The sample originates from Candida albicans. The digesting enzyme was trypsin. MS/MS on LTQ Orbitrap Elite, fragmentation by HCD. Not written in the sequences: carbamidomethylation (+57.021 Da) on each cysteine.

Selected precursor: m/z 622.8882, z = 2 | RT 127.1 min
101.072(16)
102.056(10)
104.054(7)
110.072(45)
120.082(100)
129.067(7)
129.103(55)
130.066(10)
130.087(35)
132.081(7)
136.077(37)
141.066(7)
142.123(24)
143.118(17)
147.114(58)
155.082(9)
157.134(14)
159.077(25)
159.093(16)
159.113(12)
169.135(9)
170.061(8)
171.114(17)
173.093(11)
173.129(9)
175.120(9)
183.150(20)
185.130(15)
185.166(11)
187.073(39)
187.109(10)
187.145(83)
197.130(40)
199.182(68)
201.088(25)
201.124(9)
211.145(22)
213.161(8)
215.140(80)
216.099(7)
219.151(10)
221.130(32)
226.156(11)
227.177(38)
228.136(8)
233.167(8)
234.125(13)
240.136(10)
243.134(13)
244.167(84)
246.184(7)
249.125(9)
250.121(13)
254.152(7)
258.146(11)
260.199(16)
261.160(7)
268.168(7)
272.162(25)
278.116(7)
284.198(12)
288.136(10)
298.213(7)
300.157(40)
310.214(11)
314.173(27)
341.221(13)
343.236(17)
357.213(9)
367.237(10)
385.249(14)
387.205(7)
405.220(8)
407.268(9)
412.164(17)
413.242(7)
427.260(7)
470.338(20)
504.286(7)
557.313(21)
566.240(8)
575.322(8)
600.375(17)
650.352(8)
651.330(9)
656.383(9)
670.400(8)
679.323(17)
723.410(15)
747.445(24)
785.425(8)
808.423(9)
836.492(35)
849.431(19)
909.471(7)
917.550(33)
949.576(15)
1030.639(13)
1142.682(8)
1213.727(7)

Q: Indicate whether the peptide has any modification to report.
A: The answer is no.

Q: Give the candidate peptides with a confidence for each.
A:
#1 ITIGLFGTVVPK, probability 0.99

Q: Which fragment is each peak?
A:
120.08 → imm F
129.10 → y1-H2O
130.09 → y1-NH3
147.11 → y1
187.15 → a2
197.13 → b2-H2O
215.14 → b2
226.16 → y2-H2O
240.14 → int GTV-H2O
244.17 → y2
254.15 → int TIG-H2O
258.15 → int GTV
272.16 → int TIG
284.20 → int IGL
310.21 → b3-H2O
343.24 → y3
357.21 → int GTVV
367.24 → b4-H2O
385.25 → b4
600.38 → y6
747.45 → y7
917.55 → y9
1030.64 → y10
Looks chimeric with: LLAEILATTDLNKPIIK, 3+, precursor 622.72. Ions: b2 227.18, y2 260.20, b3 298.21, b4 427.26, y4 470.34, y10 1142.68, y11 1213.73